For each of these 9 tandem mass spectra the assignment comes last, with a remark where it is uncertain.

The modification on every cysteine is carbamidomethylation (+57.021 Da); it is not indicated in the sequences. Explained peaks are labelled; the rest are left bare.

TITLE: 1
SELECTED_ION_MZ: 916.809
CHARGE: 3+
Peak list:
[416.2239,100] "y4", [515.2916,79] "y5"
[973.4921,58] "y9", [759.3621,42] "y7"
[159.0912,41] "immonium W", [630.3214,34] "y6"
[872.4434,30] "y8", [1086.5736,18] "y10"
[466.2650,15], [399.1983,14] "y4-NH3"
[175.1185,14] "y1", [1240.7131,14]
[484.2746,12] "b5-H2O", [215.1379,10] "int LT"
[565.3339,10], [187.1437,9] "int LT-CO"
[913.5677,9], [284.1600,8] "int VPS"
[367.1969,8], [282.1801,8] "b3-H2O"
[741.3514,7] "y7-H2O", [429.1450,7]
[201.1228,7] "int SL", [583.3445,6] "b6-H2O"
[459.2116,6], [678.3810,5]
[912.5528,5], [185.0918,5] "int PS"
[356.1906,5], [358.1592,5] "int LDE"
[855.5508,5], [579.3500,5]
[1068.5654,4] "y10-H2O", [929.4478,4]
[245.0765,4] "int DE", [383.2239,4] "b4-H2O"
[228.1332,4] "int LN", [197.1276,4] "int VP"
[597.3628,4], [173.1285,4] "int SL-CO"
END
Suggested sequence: VSLTTVLNSGFLDEWLTLEDVPSGR - 90%
Calculated mass: 2747.4018 Da
Share of listed intensity explained: 84%
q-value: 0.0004

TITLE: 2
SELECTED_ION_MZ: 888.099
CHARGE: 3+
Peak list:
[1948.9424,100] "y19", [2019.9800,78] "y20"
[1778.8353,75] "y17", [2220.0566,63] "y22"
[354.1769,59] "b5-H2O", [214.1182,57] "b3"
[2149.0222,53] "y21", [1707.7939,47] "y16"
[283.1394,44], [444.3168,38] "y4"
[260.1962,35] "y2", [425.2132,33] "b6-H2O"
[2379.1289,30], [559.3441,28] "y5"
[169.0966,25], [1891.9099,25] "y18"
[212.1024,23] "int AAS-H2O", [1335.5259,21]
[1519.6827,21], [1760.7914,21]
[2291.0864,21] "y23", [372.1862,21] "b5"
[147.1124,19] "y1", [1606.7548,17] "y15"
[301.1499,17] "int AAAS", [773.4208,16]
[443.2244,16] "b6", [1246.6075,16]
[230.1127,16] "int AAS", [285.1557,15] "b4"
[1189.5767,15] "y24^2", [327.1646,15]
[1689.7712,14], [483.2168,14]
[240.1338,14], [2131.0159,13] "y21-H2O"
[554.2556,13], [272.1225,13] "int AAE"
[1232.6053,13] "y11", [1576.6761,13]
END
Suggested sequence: AAAASAAEAGIATSGTEGERDTDDALLK - 99%
Calculated mass: 2661.2729 Da
Share of listed intensity explained: 77%
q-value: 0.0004

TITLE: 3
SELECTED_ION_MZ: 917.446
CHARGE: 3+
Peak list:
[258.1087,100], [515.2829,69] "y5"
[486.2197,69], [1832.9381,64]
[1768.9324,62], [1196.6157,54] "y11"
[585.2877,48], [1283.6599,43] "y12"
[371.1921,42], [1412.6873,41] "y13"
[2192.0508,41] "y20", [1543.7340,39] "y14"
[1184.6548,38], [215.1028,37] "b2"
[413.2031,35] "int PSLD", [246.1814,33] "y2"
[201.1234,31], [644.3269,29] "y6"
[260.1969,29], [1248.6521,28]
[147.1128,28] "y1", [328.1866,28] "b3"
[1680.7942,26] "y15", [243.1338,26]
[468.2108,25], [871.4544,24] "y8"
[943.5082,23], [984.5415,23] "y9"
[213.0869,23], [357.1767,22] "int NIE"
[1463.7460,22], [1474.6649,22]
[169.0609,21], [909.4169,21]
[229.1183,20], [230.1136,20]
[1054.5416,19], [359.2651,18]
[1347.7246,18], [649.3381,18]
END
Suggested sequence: VDLETPSLDVHMESPDINIEGPDVK isolated at M+1 - 90%
Calculated mass: 2748.3164 Da
Share of listed intensity explained: 41%

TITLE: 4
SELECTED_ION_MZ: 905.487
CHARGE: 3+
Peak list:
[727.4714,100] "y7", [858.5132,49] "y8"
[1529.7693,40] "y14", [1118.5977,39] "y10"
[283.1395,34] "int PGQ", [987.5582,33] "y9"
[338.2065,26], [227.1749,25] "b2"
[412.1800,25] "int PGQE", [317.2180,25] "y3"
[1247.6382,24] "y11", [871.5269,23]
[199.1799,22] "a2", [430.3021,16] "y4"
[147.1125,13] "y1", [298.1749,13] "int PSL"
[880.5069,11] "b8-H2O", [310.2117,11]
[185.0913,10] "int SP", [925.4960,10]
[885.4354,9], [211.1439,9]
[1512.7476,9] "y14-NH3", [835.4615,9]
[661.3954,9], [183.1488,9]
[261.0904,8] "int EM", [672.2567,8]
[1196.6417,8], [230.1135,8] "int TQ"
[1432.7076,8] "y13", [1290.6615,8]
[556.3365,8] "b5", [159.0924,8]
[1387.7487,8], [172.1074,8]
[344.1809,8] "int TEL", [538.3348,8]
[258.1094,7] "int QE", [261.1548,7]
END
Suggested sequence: LLVTELTQLSSPGQEMEMPSLLGLK - 99%
Calculated mass: 2713.4282 Da
Share of listed intensity explained: 75%
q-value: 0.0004

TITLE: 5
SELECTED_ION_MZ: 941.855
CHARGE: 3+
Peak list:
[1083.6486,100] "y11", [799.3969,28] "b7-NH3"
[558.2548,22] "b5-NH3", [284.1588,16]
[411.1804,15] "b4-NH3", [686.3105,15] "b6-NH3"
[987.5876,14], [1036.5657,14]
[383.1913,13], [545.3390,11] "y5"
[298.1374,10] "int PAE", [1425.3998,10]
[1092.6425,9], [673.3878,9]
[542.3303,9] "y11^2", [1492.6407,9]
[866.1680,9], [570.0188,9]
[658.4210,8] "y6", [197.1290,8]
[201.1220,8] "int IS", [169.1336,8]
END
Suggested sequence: QEAVFQLLGGISSPAEIPAGSILGLTVR - 60%

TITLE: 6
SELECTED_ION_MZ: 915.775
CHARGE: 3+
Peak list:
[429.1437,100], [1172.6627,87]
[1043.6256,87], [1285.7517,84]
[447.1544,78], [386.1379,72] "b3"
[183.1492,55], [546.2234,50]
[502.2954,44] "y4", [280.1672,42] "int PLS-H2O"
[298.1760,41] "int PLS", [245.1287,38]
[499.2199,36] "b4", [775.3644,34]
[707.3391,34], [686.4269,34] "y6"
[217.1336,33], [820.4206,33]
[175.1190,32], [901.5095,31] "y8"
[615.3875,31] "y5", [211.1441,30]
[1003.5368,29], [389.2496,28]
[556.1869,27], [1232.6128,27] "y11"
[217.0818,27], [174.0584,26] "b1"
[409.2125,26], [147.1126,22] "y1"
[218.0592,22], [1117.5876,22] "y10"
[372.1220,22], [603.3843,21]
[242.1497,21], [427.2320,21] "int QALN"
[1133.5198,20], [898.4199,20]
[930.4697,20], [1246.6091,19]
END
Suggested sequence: [+42.0106]-MDPLSELQDDLTLDDTSQALNQLK - 90%
Calculated mass: 2744.3062 Da
Share of listed intensity explained: 30%
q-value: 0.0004

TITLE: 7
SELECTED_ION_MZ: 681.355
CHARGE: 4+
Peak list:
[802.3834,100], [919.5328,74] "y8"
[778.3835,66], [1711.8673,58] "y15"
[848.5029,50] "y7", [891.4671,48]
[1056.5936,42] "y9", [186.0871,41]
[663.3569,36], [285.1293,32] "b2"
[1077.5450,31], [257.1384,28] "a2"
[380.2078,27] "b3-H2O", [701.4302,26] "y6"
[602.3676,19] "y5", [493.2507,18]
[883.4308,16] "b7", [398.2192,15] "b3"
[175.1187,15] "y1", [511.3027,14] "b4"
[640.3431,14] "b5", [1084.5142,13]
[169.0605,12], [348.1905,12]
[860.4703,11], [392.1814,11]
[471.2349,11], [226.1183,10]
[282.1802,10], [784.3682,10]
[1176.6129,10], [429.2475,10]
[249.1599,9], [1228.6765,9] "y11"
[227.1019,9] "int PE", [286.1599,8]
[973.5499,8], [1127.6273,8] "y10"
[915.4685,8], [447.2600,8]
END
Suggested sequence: HFLLEQDKPEEQTAHAFVNVLTR - 99%
Calculated mass: 2721.3875 Da
Share of listed intensity explained: 48%
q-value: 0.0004

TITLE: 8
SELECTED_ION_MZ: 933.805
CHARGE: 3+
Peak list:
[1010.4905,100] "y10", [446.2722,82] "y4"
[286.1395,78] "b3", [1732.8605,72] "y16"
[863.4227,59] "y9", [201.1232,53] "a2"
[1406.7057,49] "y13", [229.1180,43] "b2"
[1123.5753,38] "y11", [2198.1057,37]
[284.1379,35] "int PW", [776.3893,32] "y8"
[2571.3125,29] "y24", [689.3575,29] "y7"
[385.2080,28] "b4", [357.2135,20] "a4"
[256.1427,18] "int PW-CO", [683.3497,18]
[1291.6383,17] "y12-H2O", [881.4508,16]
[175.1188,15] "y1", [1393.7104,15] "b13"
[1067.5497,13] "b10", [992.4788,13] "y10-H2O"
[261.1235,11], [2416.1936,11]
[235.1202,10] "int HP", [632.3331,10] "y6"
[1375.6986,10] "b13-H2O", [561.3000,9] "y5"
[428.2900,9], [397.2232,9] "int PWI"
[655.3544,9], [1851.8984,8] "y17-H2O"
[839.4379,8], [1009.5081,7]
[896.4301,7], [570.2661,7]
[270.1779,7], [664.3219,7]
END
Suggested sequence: DLGVLDVAFHPTQPWIFSSGADGTIR - 99%
Calculated mass: 2798.4028 Da
Share of listed intensity explained: 85%
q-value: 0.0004

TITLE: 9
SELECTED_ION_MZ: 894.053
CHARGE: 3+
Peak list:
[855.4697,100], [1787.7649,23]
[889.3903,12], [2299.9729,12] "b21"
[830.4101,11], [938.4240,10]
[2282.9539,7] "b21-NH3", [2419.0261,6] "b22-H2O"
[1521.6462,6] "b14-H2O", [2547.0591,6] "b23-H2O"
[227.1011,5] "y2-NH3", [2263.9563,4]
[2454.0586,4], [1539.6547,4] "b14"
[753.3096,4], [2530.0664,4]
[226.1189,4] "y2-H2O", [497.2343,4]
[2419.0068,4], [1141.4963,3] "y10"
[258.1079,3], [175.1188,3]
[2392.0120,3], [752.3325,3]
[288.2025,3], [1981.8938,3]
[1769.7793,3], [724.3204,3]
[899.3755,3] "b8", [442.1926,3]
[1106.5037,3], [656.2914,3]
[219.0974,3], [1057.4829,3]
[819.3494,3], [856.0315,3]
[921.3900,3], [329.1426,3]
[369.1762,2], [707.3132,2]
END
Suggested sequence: EDDSHTTLHETTATAHTYSSNHQP - 60%

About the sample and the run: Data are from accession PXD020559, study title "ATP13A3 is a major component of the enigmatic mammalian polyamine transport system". The sample material stems from Cricetulus griseus. The proteins were cleaved with trypsin. Acquisition instrument: Q Exactive HF. Peaks come from MaxQuant's processed lists, in which most multiply charged fragments are given as 1+.